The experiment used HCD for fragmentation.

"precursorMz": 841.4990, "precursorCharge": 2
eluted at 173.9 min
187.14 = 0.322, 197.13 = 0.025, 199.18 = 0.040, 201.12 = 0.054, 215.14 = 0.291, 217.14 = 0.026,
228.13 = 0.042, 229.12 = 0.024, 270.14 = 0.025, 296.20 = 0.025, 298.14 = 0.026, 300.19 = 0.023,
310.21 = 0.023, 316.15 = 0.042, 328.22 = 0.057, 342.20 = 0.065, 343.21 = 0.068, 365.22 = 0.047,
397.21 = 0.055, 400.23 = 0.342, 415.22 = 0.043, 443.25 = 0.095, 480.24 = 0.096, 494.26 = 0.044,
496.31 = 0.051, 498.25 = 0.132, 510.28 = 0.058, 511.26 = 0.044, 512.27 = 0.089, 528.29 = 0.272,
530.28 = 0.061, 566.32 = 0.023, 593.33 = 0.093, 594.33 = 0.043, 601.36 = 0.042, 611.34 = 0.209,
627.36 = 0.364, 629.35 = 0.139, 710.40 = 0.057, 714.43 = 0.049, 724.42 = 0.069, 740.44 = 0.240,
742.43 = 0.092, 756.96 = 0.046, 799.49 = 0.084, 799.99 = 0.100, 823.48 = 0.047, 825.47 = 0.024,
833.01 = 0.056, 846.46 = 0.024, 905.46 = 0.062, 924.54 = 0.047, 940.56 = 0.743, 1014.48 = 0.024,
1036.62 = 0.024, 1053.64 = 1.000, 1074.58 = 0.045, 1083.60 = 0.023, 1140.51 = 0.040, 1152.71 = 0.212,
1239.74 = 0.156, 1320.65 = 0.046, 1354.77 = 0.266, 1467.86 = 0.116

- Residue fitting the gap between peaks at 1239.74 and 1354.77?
  The gap is 115.03, which matches aspartate (D), residue mass 115.03.

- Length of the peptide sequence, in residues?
  16 residues in total.

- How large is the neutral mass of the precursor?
  (m/z − 1.00728) × 2 = 1680.983 Da.

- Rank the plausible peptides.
    TLLDSVLVTLVQGPAR, 0.99

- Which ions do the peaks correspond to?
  {"343.21": "y3", "400.23": "y4", "528.29": "y5", "627.36": "y6", "740.44": "y7", "940.56": "y9", "1053.64": "y10", "1152.71": "y11", "1239.74": "y12", "1354.77": "y13", "1467.86": "y14", "215.14": "b2", "328.22": "b3", "443.25": "b4", "530.28": "b5", "629.35": "b6", "742.43": "b7", "511.26": "y5-NH3", "823.48": "y8-H2O", "1036.62": "y10-NH3", "197.13": "b2-H2O", "310.21": "b3-H2O", "512.27": "b5-H2O", "611.34": "b6-H2O", "724.42": "b7-H2O", "924.54": "b9-H2O", "187.14": "a2", "601.36": "a6", "201.12": "int(VT)", "228.13": "int(VQ)", "229.12": "int(LD)", "298.14": "int(LDS-H2O)", "300.19": "int(SVL)", "316.15": "int(LDS)", "342.20": "int(LLD)", "415.22": "int(LDSV)"}

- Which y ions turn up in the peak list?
  y3, y4, y5, y6, y7, y9, y10, y11, y12, y13 and y14.

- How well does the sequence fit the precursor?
  The deviation from the calculated m/z of 841.4960 is +3.6 ppm.